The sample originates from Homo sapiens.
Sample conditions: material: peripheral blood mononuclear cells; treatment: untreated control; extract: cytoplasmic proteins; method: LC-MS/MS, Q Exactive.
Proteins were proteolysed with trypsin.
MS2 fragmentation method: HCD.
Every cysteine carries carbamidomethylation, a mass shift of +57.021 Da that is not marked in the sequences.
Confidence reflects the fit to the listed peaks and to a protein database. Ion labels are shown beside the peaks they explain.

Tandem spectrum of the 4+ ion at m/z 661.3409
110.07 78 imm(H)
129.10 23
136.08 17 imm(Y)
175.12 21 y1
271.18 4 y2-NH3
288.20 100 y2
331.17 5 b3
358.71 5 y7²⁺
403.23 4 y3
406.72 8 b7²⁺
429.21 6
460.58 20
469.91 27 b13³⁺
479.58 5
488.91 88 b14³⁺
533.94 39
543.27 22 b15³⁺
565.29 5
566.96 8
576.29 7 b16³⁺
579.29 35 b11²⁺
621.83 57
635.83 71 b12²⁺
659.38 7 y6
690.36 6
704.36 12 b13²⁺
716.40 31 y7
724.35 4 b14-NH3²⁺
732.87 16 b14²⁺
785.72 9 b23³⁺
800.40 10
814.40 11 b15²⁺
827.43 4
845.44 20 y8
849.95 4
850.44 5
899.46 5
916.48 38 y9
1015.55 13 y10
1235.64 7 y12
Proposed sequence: SSRPIRDSSGNLHGYVAEGGAKDIR (confidence 99%)
Mods: none; Formula: C110H180N38O38; Calculated monoisotopic mass: 2641.3321 Da; Intensity explained: 77%; Bond coverage: 14 of 24; From protein: Aldehyde dehydrogenase family 16 member A1 (ALDH16A1, Q8IZ83); Position in protein: 543-567